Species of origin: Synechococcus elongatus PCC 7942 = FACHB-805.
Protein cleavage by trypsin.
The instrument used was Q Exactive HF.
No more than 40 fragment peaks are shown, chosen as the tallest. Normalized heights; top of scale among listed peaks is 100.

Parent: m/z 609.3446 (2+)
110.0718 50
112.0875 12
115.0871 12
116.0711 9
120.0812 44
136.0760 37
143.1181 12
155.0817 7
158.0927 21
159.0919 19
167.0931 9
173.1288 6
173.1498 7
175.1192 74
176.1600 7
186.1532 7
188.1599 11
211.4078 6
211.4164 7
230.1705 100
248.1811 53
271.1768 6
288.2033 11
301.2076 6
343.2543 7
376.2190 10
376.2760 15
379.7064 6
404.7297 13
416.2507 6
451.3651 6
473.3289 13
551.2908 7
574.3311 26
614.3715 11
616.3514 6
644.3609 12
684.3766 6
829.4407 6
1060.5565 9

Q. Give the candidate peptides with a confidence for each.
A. (+229.16)-WLDGQTIR
Probability: 0.99

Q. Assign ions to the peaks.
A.
- imm(R-NH3), 112.0875
- y1-NH3, 158.0927
- imm(W), 159.0919
- y1, 175.1192
- tag ion, 230.1705
- y2-NH3, 271.1768
- y2, 288.2033
- b1, 416.2507
- y5, 574.3311
- b3, 644.3609
- b5, 829.4407

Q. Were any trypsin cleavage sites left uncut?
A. Zero.

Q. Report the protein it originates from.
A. Leucine--tRNA ligase (leuS, Q31LW9), residues 841 to 848 (not unique: other genes encoding it, 1).

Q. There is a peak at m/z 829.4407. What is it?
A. The signal at m/z 829.4407 corresponds to b5, namely the first 5 residues (WLDGQ), charge 1+.